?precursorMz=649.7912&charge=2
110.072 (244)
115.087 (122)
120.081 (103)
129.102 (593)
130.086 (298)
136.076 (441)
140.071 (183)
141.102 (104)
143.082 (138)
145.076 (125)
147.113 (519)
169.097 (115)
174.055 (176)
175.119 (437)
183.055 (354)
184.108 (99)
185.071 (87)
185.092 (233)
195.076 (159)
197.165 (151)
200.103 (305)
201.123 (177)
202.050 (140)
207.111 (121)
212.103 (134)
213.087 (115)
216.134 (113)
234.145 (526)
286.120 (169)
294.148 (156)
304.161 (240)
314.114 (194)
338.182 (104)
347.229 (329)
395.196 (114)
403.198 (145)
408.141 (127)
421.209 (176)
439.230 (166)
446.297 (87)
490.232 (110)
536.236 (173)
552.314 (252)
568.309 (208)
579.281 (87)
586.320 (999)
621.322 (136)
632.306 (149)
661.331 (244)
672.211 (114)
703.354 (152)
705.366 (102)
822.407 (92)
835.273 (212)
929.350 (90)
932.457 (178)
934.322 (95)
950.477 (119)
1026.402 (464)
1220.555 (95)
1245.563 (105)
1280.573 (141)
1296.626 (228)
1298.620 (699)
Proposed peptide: QTDDDDYVLSK
Assignment confidence: 80%
Could also be: ETNDDDYVLSK, 10%
Precursor neutral mass: 1297.568 Da
Annotated peaks for the first candidate: 147.113 [y1], 234.145 [y2], 347.229 [y3], 446.297 [y4], 129.102 [y1-18], 130.086 [y1-17], 216.134 [y2-18], 212.103 [b2-18], 213.087 [b2-17], 672.211 [b6-18], 835.273 [b7-18], 136.076 [imm Y]

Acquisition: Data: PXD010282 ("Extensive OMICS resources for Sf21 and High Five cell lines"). The study's record names Spodoptera frugiperda and Trichoplusia ni. Sample details: strain: Sf21; material: cells; extract: tryptic peptides, high pH reversed-phase prefractionated; method: MaxQuant Andromeda peak list, HCD FTMS. Proteolysis was carried out with trypsin. The software merged each recognised isotope cluster into one peak at charge 1.